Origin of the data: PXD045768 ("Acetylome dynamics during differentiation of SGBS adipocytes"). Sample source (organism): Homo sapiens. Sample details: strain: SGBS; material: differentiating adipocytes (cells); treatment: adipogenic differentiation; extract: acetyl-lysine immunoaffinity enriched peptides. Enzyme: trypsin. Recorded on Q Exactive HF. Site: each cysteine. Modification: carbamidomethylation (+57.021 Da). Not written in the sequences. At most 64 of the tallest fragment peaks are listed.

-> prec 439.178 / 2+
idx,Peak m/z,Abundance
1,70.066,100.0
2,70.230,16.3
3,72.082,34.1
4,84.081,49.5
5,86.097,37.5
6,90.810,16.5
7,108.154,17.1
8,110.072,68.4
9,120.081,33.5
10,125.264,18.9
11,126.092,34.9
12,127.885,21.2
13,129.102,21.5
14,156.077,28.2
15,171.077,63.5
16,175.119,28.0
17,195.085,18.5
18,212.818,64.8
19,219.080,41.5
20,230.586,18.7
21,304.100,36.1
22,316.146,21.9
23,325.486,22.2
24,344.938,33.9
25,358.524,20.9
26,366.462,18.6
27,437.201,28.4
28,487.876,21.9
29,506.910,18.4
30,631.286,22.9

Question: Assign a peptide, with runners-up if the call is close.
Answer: DMGHMMR - 0.85

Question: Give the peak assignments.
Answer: {"imm H": 110.072, "a2": 219.080, "b3": 304.100, "y3": 437.201, "y1": 175.119, "y5": 631.286, "y5++": 316.146}

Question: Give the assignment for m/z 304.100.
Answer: Identity of m/z 304.100: b3 - the first 3 residues (DMG), charge 1+.

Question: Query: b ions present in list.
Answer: b3.

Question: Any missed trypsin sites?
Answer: No missed sites.